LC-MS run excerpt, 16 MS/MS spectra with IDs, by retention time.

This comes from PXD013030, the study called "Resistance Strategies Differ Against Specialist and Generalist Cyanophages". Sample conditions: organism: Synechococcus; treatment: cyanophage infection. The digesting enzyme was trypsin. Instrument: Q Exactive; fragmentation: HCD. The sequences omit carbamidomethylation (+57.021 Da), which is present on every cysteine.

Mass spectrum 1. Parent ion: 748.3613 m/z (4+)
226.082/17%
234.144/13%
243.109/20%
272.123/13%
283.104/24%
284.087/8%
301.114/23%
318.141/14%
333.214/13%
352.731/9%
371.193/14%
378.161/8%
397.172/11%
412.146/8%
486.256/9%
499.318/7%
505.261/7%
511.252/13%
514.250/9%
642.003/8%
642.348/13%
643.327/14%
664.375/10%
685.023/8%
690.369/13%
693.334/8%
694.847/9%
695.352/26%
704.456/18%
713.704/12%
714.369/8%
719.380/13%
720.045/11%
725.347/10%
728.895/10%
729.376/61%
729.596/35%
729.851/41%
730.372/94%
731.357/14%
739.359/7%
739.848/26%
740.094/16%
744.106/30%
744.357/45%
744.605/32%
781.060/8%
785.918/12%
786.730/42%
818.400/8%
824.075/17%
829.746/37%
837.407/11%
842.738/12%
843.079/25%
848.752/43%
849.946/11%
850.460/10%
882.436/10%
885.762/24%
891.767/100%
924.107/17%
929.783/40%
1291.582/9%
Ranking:
#1 RPKPPKPPVNSEENKQNQSSDEGENQG - 90%
PTMs: none
Calculated mass: 2989.4126 Da
Neutral mass: 2989.416 Da
Fragment matches: b24³⁺ = 891.767, precursor-NH3⁴⁺ 13C = 744.357, b23³⁺ = 848.752, b21³⁺ = 786.730, b25³⁺ = 929.783, b22³⁺ = 829.746, precursor-NH3⁴⁺ 13C2 = 744.605, precursor-NH3⁴⁺ = 744.106, y3-NH3 = 301.114, b6 = 704.456, y3 = 318.141, b9³⁺ = 333.214, b19³⁺ = 719.380, b18³⁺ = 690.369, b14²⁺ = 785.918, b13²⁺ = 728.895, b12²⁺ = 664.375, b6²⁺ = 352.731, b9²⁺ = 499.318

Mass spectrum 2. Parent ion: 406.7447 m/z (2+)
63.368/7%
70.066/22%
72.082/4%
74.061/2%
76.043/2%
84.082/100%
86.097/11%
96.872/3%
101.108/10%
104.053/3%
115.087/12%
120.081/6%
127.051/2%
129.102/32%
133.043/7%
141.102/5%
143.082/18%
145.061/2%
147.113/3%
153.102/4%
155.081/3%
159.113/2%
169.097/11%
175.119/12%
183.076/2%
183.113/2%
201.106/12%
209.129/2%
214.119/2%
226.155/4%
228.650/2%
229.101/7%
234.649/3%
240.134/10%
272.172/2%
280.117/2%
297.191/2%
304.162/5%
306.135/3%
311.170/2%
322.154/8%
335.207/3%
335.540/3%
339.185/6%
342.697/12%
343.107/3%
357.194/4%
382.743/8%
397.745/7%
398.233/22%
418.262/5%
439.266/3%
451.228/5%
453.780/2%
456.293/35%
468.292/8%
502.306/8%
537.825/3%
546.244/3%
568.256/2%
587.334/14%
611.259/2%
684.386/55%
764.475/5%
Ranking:
#1 KPMPALR - 98%
PTMs: none
Calculated mass: 811.4738 Da
Neutral mass: 811.475 Da
Fragment matches: immonium K-NH3 = 84.082, y6 = 684.386, y4 = 456.293, precursor-NH3²⁺ = 398.233, immonium P = 70.066, y5 = 587.334, y1 = 175.119, y6²⁺ = 342.697, immonium L/I = 86.097, a1 = 101.108, b3-H2O = 339.185, b2 = 226.155, b3 = 357.194, immonium M = 104.053, y4-NH3 = 439.266, y4²⁺ = 228.650, b2-NH3 = 209.129

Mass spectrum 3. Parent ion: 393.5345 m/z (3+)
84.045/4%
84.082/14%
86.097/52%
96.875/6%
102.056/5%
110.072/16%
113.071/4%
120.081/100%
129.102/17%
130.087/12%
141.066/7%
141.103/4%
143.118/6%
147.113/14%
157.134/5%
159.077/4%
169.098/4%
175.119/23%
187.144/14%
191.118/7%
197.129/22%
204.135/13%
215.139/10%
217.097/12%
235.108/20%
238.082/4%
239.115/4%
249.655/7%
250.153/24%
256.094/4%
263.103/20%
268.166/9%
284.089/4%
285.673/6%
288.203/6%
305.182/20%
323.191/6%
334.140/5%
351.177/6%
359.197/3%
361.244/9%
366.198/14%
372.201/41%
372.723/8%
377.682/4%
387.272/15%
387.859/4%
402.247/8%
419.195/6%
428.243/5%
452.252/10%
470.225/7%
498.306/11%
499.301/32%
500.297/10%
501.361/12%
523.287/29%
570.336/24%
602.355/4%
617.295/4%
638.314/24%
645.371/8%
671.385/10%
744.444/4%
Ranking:
#1 M(+15.99)GTEVFHTLK - 99%
PTMs: oxidation on M1
Calculated mass: 1177.5801 Da
Neutral mass: 1177.582 Da
Fragment matches: immonium F = 120.081, immonium L/I = 86.097, precursor-CH4SO³⁺ = 372.201, y1-H2O = 129.102, immonium H = 110.072, y1 = 147.113, immonium K-NH3 = 84.082, y1-NH3 = 130.087, y4 = 498.306, y3 = 361.244, y6²⁺ = 372.723, y5 = 645.371, b5-CH4SO = 470.225, y4²⁺ = 249.655, b2-CH4SO = 141.066, y5²⁺ = 323.191, y7-H2O²⁺ = 428.243, immonium E = 102.056, immonium E-H2O = 84.045, b6-CH4SO = 617.295, y6 = 744.444, precursor-NH3³⁺ = 387.859

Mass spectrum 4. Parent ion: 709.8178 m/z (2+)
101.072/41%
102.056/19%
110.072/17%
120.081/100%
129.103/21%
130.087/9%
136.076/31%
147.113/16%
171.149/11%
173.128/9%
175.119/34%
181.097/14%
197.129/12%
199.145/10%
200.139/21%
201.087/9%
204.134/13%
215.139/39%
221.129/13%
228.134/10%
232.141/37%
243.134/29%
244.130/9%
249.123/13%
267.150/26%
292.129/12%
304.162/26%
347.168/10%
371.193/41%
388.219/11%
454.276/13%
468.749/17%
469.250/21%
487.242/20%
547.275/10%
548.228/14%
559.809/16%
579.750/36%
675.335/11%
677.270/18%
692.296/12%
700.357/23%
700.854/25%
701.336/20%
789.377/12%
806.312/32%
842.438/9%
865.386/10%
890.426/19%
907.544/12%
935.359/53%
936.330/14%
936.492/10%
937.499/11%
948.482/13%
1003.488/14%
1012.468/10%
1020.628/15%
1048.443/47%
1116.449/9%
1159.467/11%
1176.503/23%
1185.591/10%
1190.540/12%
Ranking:
#1 LEQLEEEEDER - 99%
PTMs: none
Calculated mass: 1417.6209 Da
Neutral mass: 1417.621 Da
Fragment matches: y7 = 935.359, y8 = 1048.443, b3 = 371.193, immonium Q = 101.072, a2 = 215.139, y9-H2O²⁺ = 579.750, y1 = 175.119, y6 = 806.312, b2 = 243.134, y2 = 304.162, y9 = 1176.503, immonium E = 102.056, y5 = 677.270, y4 = 548.228, y9-NH3 = 1159.467

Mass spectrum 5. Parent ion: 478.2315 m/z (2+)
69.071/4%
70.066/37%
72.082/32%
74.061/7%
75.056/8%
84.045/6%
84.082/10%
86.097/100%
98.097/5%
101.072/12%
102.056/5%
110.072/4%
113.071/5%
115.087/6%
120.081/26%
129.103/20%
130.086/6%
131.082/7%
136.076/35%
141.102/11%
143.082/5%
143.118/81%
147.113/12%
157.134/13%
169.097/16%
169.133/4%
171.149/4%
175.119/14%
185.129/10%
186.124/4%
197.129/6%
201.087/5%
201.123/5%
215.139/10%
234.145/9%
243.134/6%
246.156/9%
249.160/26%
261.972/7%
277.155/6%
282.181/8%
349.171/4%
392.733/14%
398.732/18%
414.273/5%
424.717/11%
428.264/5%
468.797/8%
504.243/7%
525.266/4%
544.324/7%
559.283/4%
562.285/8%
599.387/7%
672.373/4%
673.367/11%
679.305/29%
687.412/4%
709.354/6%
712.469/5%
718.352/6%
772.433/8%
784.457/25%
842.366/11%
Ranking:
#1 IYSGWDSK - 99%
PTMs: none
Calculated mass: 954.4447 Da
Neutral mass: 954.448 Da
Fragment matches: immonium L/I = 86.097, immonium Y = 136.076, y6 = 679.305, a2 = 249.160, y1-H2O = 129.103, y1 = 147.113, y7 = 842.366, immonium K-NH3 = 84.082, y2 = 234.145, b2 = 277.155, y1-NH3 = 130.086, y3 = 349.171

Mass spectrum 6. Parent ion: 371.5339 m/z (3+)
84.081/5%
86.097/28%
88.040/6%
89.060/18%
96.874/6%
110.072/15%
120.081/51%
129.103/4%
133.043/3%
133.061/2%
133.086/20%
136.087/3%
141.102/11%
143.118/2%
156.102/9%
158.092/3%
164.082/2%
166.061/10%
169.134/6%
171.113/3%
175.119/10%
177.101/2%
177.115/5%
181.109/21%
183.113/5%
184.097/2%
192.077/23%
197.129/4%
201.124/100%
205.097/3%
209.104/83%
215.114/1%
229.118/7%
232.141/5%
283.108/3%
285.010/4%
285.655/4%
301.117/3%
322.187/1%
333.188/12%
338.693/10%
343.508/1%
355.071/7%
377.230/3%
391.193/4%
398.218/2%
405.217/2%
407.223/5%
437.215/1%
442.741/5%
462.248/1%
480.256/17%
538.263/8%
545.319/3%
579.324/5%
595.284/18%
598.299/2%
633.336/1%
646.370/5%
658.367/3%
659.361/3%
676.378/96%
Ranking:
#1 DIAHPVFTGR - 99%
PTMs: none
Calculated mass: 1111.5774 Da
Neutral mass: 1111.580 Da
Fragment matches: a2 = 201.124, y6 = 676.378, AH internal = 209.104, immonium F = 120.081, immonium L/I = 86.097, AH-CO internal = 181.109, y4 = 480.256, immonium H = 110.072, y3 = 333.188, y1 = 175.119, y6²⁺ = 338.693, b2 = 229.118, PV-CO internal = 169.134, a1 = 88.040, y8²⁺ = 442.741, y5 = 579.324, y2 = 232.141, y7²⁺ = 407.223, PV internal = 197.129, y6-H2O = 658.367, y1-NH3 = 158.092, y7-H2O²⁺ = 398.218, VFTG internal = 405.217, b6 = 633.336, y4-H2O = 462.248, IAH internal = 322.187, b4 = 437.215, y2-NH3 = 215.114

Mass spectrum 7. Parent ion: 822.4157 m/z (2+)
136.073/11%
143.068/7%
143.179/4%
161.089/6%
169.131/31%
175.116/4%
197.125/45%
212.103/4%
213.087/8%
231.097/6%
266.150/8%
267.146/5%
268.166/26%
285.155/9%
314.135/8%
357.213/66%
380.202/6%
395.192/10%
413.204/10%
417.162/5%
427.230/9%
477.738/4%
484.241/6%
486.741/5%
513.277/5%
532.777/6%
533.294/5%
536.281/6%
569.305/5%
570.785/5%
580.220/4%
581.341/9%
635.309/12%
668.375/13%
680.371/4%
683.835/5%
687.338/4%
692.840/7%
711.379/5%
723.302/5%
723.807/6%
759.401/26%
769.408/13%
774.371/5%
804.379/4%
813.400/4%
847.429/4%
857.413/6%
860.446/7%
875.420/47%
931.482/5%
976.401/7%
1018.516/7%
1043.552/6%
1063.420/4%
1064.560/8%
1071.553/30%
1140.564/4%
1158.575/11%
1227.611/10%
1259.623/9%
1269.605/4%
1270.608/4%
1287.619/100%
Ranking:
#1 RDQLSSSTPVSEPVAA - 99%
PTMs: none
Calculated mass: 1642.8162 Da
Neutral mass: 1642.817 Da
Fragment matches: b12 = 1287.619, y4 = 357.213, b8 = 875.420, b10 = 1071.553, PVA internal = 268.166, y8 = 769.408, b12-H2O²⁺ = 635.309, b11 = 1158.575, PVSE internal = 413.204, a12 = 1259.623, SEP internal = 314.135, b13²⁺ = 692.840, y2 = 161.089, a10 = 1043.552, b10²⁺ = 536.281, b8-H2O = 857.413, b4 = 513.277, b13-H2O²⁺ = 683.835, b9²⁺ = 486.741, b7 = 774.371, b11-H2O²⁺ = 570.785, precursor-H2O²⁺ = 813.400, b9-H2O²⁺ = 477.738, b6 = 687.338, b12-H2O 13C = 1270.608, a8 = 847.429, b11-H2O = 1140.564, b12-H2O = 1269.605

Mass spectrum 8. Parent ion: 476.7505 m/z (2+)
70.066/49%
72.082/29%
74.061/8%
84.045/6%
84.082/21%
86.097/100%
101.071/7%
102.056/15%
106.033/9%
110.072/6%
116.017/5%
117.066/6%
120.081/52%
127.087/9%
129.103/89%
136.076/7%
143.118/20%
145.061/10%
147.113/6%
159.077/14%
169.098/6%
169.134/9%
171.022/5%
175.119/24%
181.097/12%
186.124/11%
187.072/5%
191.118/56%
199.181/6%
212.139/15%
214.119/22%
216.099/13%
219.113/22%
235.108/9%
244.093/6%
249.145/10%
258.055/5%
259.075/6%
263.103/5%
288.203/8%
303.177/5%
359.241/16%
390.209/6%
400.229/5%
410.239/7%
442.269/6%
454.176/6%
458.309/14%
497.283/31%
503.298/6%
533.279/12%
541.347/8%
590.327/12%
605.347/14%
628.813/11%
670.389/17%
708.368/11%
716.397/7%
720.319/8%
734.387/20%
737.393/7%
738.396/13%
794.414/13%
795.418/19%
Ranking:
#1 AFEM(+15.99)VALR - 99%
PTMs: oxidation on M4
Calculated mass: 951.4848 Da
Neutral mass: 951.486 Da
Fragment matches: immonium L/I = 86.097, a2 = 191.118, immonium F = 120.081, immonium V = 72.082, y1 = 175.119, b2 = 219.113, y6 = 734.387, y6-CH4SO = 670.389, y3 = 359.241, immonium E = 102.056, y4 = 458.309, y5 = 605.347, y5-CH4SO = 541.347, y2 = 288.203, immonium E-H2O = 84.045, y5²⁺ = 303.177

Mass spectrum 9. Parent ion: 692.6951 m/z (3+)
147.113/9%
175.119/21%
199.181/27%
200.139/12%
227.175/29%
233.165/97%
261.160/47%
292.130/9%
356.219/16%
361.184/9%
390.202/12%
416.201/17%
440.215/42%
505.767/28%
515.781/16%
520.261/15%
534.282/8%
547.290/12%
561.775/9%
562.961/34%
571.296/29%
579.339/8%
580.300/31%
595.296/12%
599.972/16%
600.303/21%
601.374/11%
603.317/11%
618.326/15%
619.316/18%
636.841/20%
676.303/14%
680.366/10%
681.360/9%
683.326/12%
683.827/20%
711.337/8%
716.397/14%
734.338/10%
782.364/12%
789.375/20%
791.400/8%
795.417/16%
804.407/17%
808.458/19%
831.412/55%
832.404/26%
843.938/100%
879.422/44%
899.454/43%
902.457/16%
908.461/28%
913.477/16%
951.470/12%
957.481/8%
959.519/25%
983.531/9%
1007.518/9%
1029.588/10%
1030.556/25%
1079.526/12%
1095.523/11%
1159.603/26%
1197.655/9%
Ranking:
#1 FIEPPKLEDKPAESGGYAK - 99%
PTMs: none
Calculated mass: 2075.0575 Da
Neutral mass: 2075.063 Da
Fragment matches: y16²⁺ = 843.938, a2 = 233.165, b2 = 261.160, y9 = 879.422, y17-H2O²⁺ = 899.454, y9²⁺ = 440.215, y16³⁺ = 562.961, y17²⁺ = 908.461, b7-NH3 = 808.458, y15²⁺ = 795.417, b3 = 390.202, y2-H2O = 200.139, y8 = 782.364, PPKLED internal = 680.366, y11²⁺ = 561.775, b10 = 1197.655, y1 = 147.113, GYA internal = 292.130, y10 = 1007.518, y7 = 711.337
Likely co-fragmented peptide: LLEAKDDALIER (2+, m/z 693.39): y1 = 175.119, b2 = 227.175, b3 = 356.219, y6 = 716.397, y8 = 959.519, y9 = 1030.556, y10 = 1159.603

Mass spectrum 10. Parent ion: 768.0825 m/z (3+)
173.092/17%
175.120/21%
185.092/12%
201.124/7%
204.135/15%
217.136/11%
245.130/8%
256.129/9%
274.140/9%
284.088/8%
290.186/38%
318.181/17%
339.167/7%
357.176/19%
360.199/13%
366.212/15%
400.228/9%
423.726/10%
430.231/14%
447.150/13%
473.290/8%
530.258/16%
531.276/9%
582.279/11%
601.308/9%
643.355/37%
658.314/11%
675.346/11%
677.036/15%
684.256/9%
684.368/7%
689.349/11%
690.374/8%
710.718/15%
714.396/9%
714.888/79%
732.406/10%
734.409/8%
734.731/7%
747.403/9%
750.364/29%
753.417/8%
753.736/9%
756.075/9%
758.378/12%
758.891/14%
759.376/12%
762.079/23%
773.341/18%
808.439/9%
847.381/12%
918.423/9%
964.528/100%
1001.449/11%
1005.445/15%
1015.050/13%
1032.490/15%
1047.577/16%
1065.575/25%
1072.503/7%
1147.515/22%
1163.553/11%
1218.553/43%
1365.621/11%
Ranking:
#1 TATTPSKETILVVDDEASIRR - 90%
PTMs: none
Calculated mass: 2301.2176 Da
Neutral mass: 2301.226 Da
Fragment matches: y17²⁺ = 964.528, y19²⁺ = 1065.575, precursor-H2O³⁺ = 762.079, y1 = 175.120, b4-H2O = 357.176, b2 = 173.092, y6²⁺ = 366.212, y19³⁺ = 710.718, y18³⁺ = 677.036, y18²⁺ = 1015.050, y7²⁺ = 423.726, y6-NH3 = 714.396, b3-H2O = 256.129, b3 = 274.140, y14²⁺ = 808.439

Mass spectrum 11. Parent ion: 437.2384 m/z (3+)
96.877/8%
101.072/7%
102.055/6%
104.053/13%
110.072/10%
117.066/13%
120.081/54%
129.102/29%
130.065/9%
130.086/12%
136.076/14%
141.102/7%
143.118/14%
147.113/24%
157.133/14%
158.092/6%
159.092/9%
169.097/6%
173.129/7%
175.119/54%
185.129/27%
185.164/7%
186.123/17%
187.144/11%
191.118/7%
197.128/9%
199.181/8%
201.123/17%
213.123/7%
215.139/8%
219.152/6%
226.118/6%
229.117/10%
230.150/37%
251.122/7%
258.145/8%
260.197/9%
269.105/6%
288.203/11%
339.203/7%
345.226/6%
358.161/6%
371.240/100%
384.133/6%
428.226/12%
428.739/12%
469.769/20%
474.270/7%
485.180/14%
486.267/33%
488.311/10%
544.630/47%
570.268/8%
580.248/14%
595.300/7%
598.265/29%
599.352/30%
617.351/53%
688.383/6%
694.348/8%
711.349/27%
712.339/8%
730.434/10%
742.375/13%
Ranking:
#1 MHDTLLLDPVR - 99%
PTMs: none
Calculated mass: 1308.6860 Da
Neutral mass: 1308.693 Da
Fragment matches: y3 = 371.240, y1 = 175.119, y4 = 486.267, y5 = 599.352, b5 = 598.265, b6 = 711.349, y3²⁺ = 186.123, b5-H2O = 580.248, b4 = 485.180, immonium M = 104.053, immonium H = 110.072, a5 = 570.268, y1-NH3 = 158.092, b3 = 384.133, b2 = 269.105

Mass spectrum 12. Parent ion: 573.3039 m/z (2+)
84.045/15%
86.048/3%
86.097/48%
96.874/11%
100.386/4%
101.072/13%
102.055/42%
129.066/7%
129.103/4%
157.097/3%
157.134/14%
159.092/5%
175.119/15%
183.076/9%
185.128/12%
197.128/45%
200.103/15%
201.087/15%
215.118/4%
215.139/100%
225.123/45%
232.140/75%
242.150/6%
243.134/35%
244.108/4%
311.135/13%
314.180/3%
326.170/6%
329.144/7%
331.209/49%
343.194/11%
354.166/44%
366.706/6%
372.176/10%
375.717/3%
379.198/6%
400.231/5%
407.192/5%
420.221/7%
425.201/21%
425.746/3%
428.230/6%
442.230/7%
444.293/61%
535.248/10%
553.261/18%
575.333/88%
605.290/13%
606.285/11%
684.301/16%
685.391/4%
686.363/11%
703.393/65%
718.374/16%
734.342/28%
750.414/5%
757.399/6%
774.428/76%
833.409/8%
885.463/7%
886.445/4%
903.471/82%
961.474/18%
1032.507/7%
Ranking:
#1 ELEAQMLVGR - 99%
PTMs: none
Calculated mass: 1144.5910 Da
Neutral mass: 1144.593 Da
Fragment matches: a2 = 215.139, y5 = 575.333, y8 = 903.471, y7 = 774.428, y2 = 232.140, y6 = 703.393, y4 = 444.293, y3 = 331.209, immonium L/I = 86.097, b2-H2O = 225.123, b3-H2O = 354.166, a1 = 102.055, b2 = 243.134, b4-H2O = 425.201, b5-H2O = 553.261, b6-H2O = 684.301, EA internal = 201.087, AQ internal = 200.103, y1 = 175.119, immonium E-H2O = 84.045, EAQ-H2O internal = 311.135, immonium Q = 101.072, y6-NH3 = 686.363, b3 = 372.176, EA-H2O internal = 183.076, LEAQ internal = 442.230, y8-H2O = 885.463, EAQ internal = 329.144, y7-NH3 = 757.399, y8-NH3 = 886.445, VG-CO internal = 129.103, y3-NH3 = 314.180, VG internal = 157.097

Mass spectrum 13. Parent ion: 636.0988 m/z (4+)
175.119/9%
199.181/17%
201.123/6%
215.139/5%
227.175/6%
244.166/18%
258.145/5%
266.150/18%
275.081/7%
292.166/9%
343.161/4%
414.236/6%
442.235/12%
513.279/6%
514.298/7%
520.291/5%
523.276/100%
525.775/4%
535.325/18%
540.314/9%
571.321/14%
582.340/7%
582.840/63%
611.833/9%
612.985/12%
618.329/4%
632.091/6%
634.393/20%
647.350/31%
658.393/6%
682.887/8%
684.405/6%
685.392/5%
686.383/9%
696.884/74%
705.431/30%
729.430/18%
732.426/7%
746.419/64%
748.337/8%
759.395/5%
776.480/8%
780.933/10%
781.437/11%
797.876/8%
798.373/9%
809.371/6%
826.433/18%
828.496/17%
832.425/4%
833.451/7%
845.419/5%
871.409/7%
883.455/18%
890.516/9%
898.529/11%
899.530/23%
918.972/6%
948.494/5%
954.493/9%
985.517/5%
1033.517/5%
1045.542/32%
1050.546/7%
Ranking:
#1 RAVDALPDRLDAVVCNAAVYKPK - 99%
PTMs: only the fixed ones
Calculated mass: 2540.3533 Da
Neutral mass: 2540.366 Da
Fragment matches: b13²⁺ = 696.884, b14²⁺ = 746.419, b12²⁺ = 647.350, y6 = 705.431, y5 = 634.393, y2 = 244.166, b15²⁺ = 826.433, y4 = 535.325, b16²⁺ = 883.455, b17³⁺ = 612.985, y8 = 890.516, b11²⁺ = 611.833, YK internal = 292.166, b18²⁺ = 954.493, CN internal = 275.081, y9 = 1050.546, b17²⁺ = 918.972, b5 = 513.279, y9-NH3 = 1033.517, y9²⁺ = 525.775

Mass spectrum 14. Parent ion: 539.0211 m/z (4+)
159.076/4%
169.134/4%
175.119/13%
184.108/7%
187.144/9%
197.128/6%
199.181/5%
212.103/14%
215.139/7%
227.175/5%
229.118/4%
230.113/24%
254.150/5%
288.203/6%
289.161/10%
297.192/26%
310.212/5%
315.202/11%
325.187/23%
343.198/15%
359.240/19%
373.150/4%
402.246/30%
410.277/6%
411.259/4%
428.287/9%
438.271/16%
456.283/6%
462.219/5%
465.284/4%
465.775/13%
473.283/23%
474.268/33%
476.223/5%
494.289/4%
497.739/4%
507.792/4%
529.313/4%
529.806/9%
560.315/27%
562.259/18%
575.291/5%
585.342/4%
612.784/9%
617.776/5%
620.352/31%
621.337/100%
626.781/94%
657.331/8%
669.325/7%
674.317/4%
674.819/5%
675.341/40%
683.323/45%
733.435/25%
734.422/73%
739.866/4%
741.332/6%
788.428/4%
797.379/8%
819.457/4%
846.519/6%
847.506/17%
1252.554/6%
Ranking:
#1 AGADSHRIDAEELLDSAINR - 99%
PTMs: none
Calculated mass: 2152.0509 Da
Neutral mass: 2152.055 Da
Fragment matches: b12²⁺ = 626.781, b13²⁺ = 683.323, y6 = 675.341, y3 = 402.246, y5 = 560.315, y4 = 473.283, b11²⁺ = 562.259, y1 = 175.119, y2 = 289.161, y6-H2O = 657.331, b15²⁺ = 797.379, b12 = 1252.554, b13-H2O²⁺ 13C = 674.819, b12-H2O²⁺ = 617.776, b9²⁺ = 462.219, b14²⁺ = 739.866, b10²⁺ = 497.739, y7 = 788.428, b13-H2O²⁺ = 674.317
Likely co-fragmented peptide: AGTLLFNALR (2+, m/z 538.32): b3 = 230.113, y2 = 288.203, b4 = 343.198, y3 = 359.240, b5 = 456.283, y5 = 620.352, y6 = 733.435, y7 = 846.519

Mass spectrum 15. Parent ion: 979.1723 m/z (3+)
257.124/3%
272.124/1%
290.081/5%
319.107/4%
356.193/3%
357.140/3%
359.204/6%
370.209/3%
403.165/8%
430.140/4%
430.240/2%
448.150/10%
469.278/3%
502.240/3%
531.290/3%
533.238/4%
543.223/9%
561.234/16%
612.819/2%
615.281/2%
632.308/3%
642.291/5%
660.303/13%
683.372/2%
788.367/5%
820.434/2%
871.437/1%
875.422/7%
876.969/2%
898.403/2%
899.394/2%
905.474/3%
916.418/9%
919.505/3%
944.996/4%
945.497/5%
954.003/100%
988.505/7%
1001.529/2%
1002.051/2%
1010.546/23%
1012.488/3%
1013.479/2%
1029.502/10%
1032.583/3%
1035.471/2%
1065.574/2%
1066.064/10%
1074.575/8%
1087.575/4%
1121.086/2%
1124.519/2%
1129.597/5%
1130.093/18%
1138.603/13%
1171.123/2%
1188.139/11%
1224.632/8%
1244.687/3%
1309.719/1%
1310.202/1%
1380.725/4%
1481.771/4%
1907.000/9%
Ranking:
#1 SACELVQQIPGGTLTGVHVISQETAPSR - 99%
PTMs: only the fixed ones
Calculated mass: 2934.4869 Da
Neutral mass: 2934.495 Da
Fragment matches: y19²⁺ = 954.003, y20²⁺ = 1010.546, b5 = 561.234, b6 = 660.303, y23²⁺ = 1188.139, b9 = 1029.502, b4 = 448.150, b8 = 916.418, y19 = 1907.000, b5-H2O = 543.223, y11 = 1224.632, CEL internal = 403.165, y9 = 988.505, y8 = 875.422, y3 = 359.204, y19-NH3²⁺ = 945.497, b6-H2O = 642.291, CE internal = 290.081, b7 = 788.367, a5 = 533.238, y19-H2O²⁺ = 944.996, b4-H2O = 430.140, y13 = 1380.725, y10 = 1087.575, b3 = 319.107, y14 = 1481.771, QQ internal = 257.124, VQQ internal = 356.193, y18²⁺ = 905.474, y24²⁺ = 1244.687, QQI internal = 370.209, y5 = 531.290, a6 = 632.308, LVQQ internal = 469.278, b8-NH3 = 899.394, y4 = 430.240, y17²⁺ = 876.969, y11²⁺ = 612.819, b8-H2O = 898.403

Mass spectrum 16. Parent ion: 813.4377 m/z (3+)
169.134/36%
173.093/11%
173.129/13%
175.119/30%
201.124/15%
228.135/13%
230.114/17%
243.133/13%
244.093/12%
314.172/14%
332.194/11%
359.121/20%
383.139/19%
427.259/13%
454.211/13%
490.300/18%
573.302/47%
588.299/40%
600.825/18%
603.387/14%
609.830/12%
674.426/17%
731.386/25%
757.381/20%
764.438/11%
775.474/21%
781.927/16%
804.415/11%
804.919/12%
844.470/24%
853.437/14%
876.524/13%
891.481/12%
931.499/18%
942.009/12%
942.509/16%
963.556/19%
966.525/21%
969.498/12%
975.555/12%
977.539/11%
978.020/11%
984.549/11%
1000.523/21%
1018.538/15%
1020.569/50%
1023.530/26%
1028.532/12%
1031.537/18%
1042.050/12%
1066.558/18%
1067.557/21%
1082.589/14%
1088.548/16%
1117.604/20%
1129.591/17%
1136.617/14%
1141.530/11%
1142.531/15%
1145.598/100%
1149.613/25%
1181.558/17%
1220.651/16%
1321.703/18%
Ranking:
#1 RFELANLSSVTAEGSTTALTTLR - 99%
PTMs: none
Calculated mass: 2437.2813 Da
Neutral mass: 2437.291 Da
Fragment matches: y10 = 1020.569, y1 = 175.119, y11 = 1149.613, b6 = 731.386, b7 = 844.470, b9-H2O = 1000.523, y7 = 775.474, b10 = 1117.604, y9 = 963.556, b8 = 931.499, y13 = 1321.703, b11-H2O²⁺ = 600.825, y4 = 490.300, y6 = 674.426, y12 = 1220.651, b9 = 1018.538, ELA internal = 314.172, y5 = 603.387, y8 = 876.524, b11²⁺ = 609.830